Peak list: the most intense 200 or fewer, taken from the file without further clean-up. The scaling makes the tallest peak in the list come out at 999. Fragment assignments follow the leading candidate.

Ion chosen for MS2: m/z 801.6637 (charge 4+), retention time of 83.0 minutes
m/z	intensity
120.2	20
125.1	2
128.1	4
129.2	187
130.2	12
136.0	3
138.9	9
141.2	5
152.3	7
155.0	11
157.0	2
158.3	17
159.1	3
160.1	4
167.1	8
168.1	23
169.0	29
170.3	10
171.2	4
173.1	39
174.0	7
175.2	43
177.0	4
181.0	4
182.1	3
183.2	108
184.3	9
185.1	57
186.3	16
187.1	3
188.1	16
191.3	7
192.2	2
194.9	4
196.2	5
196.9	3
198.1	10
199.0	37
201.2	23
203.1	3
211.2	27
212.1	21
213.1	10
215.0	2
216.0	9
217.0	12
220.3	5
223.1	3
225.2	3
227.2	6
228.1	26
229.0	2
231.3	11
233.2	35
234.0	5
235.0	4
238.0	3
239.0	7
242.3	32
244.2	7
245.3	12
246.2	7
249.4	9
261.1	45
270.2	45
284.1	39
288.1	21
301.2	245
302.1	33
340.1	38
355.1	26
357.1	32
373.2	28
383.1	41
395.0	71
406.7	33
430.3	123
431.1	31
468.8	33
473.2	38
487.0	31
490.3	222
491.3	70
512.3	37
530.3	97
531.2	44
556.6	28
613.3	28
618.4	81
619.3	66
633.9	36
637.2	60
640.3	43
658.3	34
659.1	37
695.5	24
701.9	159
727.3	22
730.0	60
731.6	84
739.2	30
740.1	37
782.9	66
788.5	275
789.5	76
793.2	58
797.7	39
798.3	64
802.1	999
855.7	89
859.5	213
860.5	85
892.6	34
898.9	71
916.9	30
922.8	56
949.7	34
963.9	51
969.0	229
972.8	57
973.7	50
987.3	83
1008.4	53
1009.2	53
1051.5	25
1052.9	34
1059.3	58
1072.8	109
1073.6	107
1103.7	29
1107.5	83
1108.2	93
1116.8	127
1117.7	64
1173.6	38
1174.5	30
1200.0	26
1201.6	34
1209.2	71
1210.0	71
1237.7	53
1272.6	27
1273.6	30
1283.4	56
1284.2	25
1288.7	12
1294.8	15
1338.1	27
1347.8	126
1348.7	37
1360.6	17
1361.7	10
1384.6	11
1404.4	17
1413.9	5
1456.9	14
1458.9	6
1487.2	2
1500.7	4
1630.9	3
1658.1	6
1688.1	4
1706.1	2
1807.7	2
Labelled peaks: y1+ +R at 175.2, y4+ +PAF at 490.3, y5+ +K at 618.4, y6+ +L at 731.6, y7+ +G at 788.5, y7++ at 395.0, y8+ +A at 859.5, y9++ +L at 487.0, y10++ +S at 530.3, y19++ at 987.3, y20++ +E at 1051.5, y21+++ +D at 740.1, y24+++ +FAE at 855.7, b3+ +KGD at 301.2, b6+ +PIE at 640.3, b12+ at 1288.7, b17++ at 922.8, b19++ +TA at 1008.4, b20++ +E at 1072.8, b21++ +S at 1116.8, y4-NH3+ at 473.2, y18-H2O++ at 949.7, b2-H2O+ at 168.1, b13-NH3+ at 1384.6, Imm-F at 120.2, y4+ isotope at 491.3, y7+ isotope at 789.5, y8+ isotope at 860.5
Best candidate: KGDPIEFAEDEGIRANTTAESLAGLKPAFR
Match probability: 0.99
Chemical formula: C140H223N39O47
Precursor error: -0.1 ppm
Explained intensity: 31%
Backbone bonds with an ion: 16 of 29
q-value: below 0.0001
Protein match: Probable acetyl-CoA acetyltransferase (MSMEG_4920, A0R1Y7)
Position in protein: 204-233
Species: Mycolicibacterium smegmatis
Observed mass: 3202.626 Da

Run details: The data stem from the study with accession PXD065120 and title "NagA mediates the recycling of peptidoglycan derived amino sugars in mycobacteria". The origin of the sample is Mycolicibacterium smegmatis. Conditions of this sample: material: whole cells; medium: Middlebrook 7H9; time: mid-exponential phase (OD600 0.8); genotype: wild type. Proteolysis was carried out with trypsin. Acquisition was done on Orbitrap Fusion. The fragment scans are low resolution (about ±0.5 m/z).